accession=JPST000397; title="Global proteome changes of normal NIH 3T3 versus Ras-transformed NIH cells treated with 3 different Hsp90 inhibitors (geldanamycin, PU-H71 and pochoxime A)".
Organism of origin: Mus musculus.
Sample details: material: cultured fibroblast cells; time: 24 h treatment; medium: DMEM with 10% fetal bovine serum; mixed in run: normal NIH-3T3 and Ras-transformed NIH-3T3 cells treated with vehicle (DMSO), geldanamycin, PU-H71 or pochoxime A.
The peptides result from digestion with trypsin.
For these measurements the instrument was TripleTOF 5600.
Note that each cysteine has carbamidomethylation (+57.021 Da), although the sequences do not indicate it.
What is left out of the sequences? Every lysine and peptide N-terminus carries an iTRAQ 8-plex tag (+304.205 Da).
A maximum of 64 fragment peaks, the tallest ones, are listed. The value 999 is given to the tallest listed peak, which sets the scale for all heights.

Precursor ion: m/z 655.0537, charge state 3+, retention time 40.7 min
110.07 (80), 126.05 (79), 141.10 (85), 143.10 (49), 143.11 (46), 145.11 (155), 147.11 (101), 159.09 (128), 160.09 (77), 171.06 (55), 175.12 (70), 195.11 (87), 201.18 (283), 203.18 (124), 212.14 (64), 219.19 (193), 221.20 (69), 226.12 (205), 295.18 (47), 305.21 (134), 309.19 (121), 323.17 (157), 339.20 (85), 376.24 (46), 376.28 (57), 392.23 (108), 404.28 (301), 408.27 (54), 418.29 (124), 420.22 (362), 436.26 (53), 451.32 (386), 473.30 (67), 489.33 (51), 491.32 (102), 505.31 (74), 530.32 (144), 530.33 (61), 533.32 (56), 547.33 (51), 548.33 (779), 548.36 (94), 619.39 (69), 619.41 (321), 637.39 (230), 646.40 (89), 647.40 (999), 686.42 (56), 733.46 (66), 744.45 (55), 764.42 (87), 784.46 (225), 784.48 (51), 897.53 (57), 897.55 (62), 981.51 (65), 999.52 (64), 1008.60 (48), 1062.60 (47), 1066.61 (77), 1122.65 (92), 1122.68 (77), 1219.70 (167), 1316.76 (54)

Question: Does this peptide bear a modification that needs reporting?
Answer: No modification to report.

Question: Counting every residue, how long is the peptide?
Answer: Peptide length = 12 residues.

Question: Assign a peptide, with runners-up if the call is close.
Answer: VSGVPPPQIFWK, 99%

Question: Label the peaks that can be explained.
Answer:
* 451.32 = y1
* 637.39 = y2
* 784.46 = y3
* 897.55 = y4
* 1122.65 = y6
* 1219.70 = y7
* 1316.76 = y8
* 404.28 = b1
* 491.32 = b2
* 548.33 = b3
* 647.40 = b4
* 744.45 = b5
* 1066.61 = b8
* 1008.60 = y5-NH3
* 473.30 = b2-H2O
* 530.32 = b3-H2O
* 376.28 = a1
* 619.41 = a4
* 226.12 = int. PQ
* 339.20 = int. PQI
* 420.22 = int. PPPQ
* 159.09 = immonium W
* 305.21 = tag ion

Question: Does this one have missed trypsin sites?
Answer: None.

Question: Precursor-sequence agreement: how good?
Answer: A theoretical m/z of 655.0590 puts the error at -8.1 ppm.

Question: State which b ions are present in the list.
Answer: b1, b2, b3, b4, b5 and b8.

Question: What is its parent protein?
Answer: Palladin (Palld, Q9ET54), residues 1282 to 1293.